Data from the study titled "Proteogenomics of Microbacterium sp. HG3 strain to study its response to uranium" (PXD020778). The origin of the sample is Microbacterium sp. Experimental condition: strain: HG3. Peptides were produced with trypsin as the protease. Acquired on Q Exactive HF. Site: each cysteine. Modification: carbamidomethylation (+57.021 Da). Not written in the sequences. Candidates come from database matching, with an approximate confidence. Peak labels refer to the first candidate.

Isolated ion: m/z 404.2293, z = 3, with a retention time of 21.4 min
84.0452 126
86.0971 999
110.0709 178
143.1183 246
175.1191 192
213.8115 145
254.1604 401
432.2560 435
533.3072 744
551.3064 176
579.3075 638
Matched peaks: 86.0971 -> imm. L/I, 175.1191 -> y1+, 254.1604 -> b2+, 432.2560 -> y4+, 533.3072 -> y5+, 579.3075 -> b5+
Ranked matches:
  PRPPMVTSGLR (confidence 99%)
Modified residues: none
Intensity explained: 80%
Bond coverage: 5 of 10
Measured neutral mass: 1209.666 Da
Residues whose order the peaks leave open: P1-R2, P3-M5, S8-L10